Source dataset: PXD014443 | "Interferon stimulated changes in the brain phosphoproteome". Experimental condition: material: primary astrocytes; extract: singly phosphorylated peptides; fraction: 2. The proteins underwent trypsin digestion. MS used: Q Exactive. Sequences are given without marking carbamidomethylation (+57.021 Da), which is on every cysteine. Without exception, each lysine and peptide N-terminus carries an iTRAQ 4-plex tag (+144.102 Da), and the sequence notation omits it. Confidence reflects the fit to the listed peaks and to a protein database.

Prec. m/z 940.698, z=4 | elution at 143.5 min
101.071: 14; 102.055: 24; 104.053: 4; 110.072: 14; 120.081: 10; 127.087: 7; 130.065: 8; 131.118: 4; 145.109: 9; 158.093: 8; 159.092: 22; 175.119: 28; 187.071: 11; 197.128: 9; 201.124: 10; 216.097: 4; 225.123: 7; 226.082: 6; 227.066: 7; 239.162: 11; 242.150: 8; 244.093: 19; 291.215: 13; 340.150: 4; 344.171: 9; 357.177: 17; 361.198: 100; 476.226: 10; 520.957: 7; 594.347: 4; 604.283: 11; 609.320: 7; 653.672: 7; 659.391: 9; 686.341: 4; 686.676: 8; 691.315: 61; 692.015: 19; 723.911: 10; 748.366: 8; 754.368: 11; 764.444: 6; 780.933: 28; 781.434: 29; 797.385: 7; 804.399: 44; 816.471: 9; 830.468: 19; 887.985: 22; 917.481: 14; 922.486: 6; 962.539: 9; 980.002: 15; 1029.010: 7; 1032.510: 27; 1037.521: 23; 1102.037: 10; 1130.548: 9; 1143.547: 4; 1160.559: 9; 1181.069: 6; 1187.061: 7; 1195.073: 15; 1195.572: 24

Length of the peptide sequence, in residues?
Residue count: 27.

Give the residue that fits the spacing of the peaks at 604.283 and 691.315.
The distance between the peaks is 87.032, which fits the residue mass of serine (S), 87.032.

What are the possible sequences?
1. ELQKKEEENVDS[+79.9663]DDEGELQDLLSQDWR	99%

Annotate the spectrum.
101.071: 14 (imm(Q)); 102.055: 24 (imm(E)); 104.053: 4 (unknown); 110.072: 14 (unknown); 120.081: 10 (unknown); 127.087: 7 (unknown); 130.065: 8 (unknown); 131.118: 4 (unknown); 145.109: 9 (whole tag); 158.093: 8 (y1-NH3); 159.092: 22 (imm(W)); 175.119: 28 (y1); 187.071: 11 (internal-EG); 197.128: 9 (unknown); 201.124: 10 (internal-LS); 216.097: 4 (internal-SQ); 225.123: 7 (unknown); 226.082: 6 (internal-EN-H2O); 227.066: 7 (unknown); 239.162: 11 (unknown); 242.150: 8 (internal-LQ); 244.093: 19 (internal-EN); 291.215: 13 (unknown); 340.150: 4 (unknown); 344.171: 9 (y2-NH3); 357.177: 17 (internal-LQD); 361.198: 100 (y2); 476.226: 10 (y3); 520.957: 7 (b9+++); 594.347: 4 (unknown); 604.283: 11 (y4); 609.320: 7 (unknown); 653.672: 7 (unknown); 659.391: 9 (b7++); 686.341: 4 (unknown); 686.676: 8 (unknown); 691.315: 61 (y5); 692.015: 19 (unknown); 723.911: 10 (b8++); 748.366: 8 (unknown); 754.368: 11 (unknown); 764.444: 6 (unknown); 780.933: 28 (b9++); 781.434: 29 (b9++ isotope); 797.385: 7 (unknown); 804.399: 44 (y6); 816.471: 9 (unknown); 830.468: 19 (b10++); 887.985: 22 (b11++); 917.481: 14 (y7); 922.486: 6 (b12-H3PO4++); 962.539: 9 (unknown); 980.002: 15 (b13-H3PO4++); 1029.010: 7 (unknown); 1032.510: 27 (y8); 1037.521: 23 (b14-H3PO4++); 1102.037: 10 (b15-H3PO4++); 1130.548: 9 (b16-H3PO4++); 1143.547: 4 (y9-NH3); 1160.559: 9 (y9); 1181.069: 6 (unknown); 1187.061: 7 (unknown); 1195.073: 15 (b17-H3PO4++); 1195.572: 24 (b17-H3PO4++ isotope)